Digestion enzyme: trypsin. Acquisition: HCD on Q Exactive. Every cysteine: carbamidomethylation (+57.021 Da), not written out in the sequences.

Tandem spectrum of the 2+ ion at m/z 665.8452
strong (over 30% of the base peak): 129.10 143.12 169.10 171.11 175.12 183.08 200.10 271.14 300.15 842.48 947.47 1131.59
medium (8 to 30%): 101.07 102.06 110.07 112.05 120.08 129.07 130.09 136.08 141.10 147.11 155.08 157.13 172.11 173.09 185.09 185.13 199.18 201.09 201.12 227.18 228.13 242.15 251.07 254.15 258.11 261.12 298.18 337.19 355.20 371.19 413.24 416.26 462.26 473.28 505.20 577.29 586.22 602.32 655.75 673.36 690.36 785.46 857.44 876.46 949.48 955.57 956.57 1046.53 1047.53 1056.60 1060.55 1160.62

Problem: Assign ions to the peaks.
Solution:
ion	m/z
y1	147.11
y4	462.26
y5	577.29
y6	690.36
y9	947.47
y10	1060.55
y11	1131.59
b2	200.10
b3	271.14
y1-H2O	129.10
y1-NH3	130.09
b2-NH3	183.08
a2	172.11
int(AIG)	242.15
int(GAE)	258.11
int(IGAE)	371.19
Imm-Q	101.07
Imm-E	102.06

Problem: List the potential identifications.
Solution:
1. AQAIGAELDLSDK (confidence 99%)

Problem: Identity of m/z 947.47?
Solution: The ion y9 accounts for m/z 947.47: the last 9 residues (GAELDLSDK), charge 1+.

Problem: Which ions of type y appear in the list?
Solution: y1, y4, y5, y6, y9, y10 and y11.

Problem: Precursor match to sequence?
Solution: m/z (calc) = 665.8461; error = -1.3 ppm.

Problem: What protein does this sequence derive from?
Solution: Glutaredoxin-dependent peroxiredoxin (D9Q98_003322, A0A9D4TSN2), residues 157 to 169.